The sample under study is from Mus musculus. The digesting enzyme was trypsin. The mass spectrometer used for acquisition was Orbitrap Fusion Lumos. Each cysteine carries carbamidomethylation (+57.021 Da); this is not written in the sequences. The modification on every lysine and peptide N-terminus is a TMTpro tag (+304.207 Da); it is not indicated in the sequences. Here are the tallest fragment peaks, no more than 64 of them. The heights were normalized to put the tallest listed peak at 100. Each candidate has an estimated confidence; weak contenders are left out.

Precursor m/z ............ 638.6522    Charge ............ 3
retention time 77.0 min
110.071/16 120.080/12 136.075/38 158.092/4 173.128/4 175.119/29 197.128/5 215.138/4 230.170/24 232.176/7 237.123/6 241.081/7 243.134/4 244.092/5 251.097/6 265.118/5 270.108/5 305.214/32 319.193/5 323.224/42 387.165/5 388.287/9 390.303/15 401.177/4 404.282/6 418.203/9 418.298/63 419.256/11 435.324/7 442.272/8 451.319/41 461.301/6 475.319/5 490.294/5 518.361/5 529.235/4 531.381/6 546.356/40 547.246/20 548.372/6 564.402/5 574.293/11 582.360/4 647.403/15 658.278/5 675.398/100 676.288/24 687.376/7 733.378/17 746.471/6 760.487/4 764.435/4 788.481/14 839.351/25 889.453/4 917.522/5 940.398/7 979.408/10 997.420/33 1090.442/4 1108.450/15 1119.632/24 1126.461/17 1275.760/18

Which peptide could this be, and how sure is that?
LQELEGTYEENER, 99%

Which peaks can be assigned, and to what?
y1 175.12; y3 418.20; y4 547.25; y5 676.29; y6 839.35; y7 940.40; y8 997.42; y9 1126.46; b1 418.30; b2 546.36; b3 675.40; b4 788.48; b5 917.52; y1-17 158.09; y3-17 401.18; y4-18 529.24; y4-18^2 265.12; y5-18 658.28; y8-18 979.41; y9-18 1108.45; a1 390.30; a2 518.36; a3 647.40; a4 760.49; internal EL-28 215.14; internal EL 243.13; internal EN 244.09; immonium Y 136.08; whole tag 305.21

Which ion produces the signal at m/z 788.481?
Ion: b4. m/z: 788.481. Corresponds to the first 4 residues (LQEL), charge 1+.